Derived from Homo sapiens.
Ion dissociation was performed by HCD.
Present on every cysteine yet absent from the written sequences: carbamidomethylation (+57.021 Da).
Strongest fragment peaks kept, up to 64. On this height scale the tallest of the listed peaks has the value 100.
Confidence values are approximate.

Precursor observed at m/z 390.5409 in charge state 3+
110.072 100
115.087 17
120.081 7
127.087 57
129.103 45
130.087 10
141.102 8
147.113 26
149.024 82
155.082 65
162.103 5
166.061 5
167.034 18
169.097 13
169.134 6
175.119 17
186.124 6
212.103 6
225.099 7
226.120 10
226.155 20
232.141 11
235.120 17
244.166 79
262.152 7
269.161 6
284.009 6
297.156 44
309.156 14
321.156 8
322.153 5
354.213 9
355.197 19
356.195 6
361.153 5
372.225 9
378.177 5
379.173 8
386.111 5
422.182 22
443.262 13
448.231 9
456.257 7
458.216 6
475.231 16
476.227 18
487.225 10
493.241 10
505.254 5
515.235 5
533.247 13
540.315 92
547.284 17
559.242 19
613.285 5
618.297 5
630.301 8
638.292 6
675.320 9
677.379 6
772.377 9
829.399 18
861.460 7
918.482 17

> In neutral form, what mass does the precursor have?
1168.601 Da [(m/z − 1.00728) × 3].

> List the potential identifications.
PGPGPSHPAQPK, probability 99%

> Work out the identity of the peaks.
imm(H) (110.072); a2 (127.087); y1-H2O (129.103); y1-NH3 (130.087); internal-PA-CO (141.102); y1 (147.113); b2 (155.082); internal-PA (169.097); internal-GPG (212.103); internal-SH (225.099); internal-QP (226.120); y2-H2O (226.155); internal-HP (235.120); y2 (244.166); internal-PAQ (297.156); b4 (309.156); internal-PSH (322.153); y3-H2O (354.213); y3-NH3 (355.197); y3 (372.225); internal-GPSH (379.173); y4 (443.262); b6-H2O (475.231); internal-PGPSH (476.227); b6 (493.241); y5 (540.315); internal-PSHPAQ (618.297); b7 (630.301); y6 (677.379); y8 (861.460); y9 (918.482)

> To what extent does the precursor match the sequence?
theoretical_mz=390.5402; error=+1.7 ppm.